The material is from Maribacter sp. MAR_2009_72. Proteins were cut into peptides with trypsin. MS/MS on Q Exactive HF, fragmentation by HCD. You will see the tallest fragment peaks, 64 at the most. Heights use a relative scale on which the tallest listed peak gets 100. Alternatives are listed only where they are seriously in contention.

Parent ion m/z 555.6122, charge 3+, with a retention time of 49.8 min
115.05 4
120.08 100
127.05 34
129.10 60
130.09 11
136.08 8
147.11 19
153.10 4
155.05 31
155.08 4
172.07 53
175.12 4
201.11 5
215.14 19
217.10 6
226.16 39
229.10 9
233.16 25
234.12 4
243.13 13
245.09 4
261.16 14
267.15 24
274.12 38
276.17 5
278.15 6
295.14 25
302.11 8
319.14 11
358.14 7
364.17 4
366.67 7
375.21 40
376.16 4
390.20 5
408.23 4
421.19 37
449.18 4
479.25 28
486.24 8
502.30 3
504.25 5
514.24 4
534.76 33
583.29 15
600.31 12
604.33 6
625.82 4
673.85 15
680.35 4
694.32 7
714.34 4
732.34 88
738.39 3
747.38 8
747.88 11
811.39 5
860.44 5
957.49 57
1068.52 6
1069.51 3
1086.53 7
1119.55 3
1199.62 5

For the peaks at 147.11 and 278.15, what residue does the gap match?
The gap equals 131.04 and corresponds to methionine (M), which has a residue mass of 131.04.

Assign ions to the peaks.
120.08 immonium F | 732.34 y6 | 129.10 y1-18 | 957.49 y8 | 172.07 b2 | 375.21 y3 | 226.16 PK internal | 534.76 y9-18^2 | 155.05 b2-17 | 479.25 y8^2 | 295.14 FF internal | 233.16 FI-28 internal | 267.15 FF-28 internal | 147.11 y1 | 215.14 IE-28 internal | 673.85 y11^2 | 583.29 PKPME internal | 261.16 FI internal | 243.13 IE internal | 600.31 y10^2 | 319.14 b3 | 130.09 y1-17 | 747.88 y12^2 M+1 | 229.10 PM internal | 302.11 b3-17 | 747.38 y12^2 | 486.24 y4-18 | 358.14 PME internal | 1086.53 y9 | 366.67 y6^2 | 1068.52 y9-18 | 278.15 y2 | 1199.62 y10 | 390.20 FIE internal | 504.25 y4 | 860.44 y7 | 201.11 PM-28 internal | 408.23 FFI internal | 449.18 b4-17 | 714.34 y6-18 | 680.35 PKPMEP internal | 1069.51 y9-17

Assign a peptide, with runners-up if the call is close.
#1 GNFFIEPKPMEPMK (confidence 0.99)

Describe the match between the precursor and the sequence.
The theoretical value, m/z 555.6107, yields a relative error of +2.7 ppm.

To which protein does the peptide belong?
Xylose isomerase (xylA, A0ABY0U5Z1, Maribacter dokdonensis), residues 229 to 242; it is shared, with other genes numbering 1.